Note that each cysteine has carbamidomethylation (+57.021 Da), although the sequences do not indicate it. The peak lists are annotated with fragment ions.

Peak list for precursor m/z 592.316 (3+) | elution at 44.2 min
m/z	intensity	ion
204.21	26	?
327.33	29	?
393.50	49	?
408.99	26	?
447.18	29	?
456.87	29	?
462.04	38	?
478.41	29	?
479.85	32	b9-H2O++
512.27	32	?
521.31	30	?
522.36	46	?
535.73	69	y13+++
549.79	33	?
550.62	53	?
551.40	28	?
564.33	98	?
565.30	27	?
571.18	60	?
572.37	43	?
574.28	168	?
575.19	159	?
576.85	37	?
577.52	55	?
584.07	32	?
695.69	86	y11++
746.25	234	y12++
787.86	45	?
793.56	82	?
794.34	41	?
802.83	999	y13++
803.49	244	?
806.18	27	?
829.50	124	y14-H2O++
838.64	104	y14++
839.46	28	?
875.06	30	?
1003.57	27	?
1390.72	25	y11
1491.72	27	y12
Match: VALTEIYADFDKVYK (very likely, 90%)
Modifications: none
Monoisotopic mass: 1773.9189 Da
Share of listed intensity explained: 50%
Bonds covered: 4 of 14
Organism: Trichococcus patagoniensis
Precursor neutral mass: 1773.926 Da

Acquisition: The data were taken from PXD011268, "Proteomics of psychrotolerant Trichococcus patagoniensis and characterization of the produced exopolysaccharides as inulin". Organism(s): Trichococcus patagoniensis. Experimental condition: strain: DSM 18806T; material: cells; treatment: growth at 0 °C; extract: French press lysate, in-gel tryptic digest; fraction: gel slice b. Peptides were generated by digestion with trypsin. Spectra were acquired by CID fragmentation; the instrument was LTQ Orbitrap. MS2 resolution: low (0.5 m/z tolerance).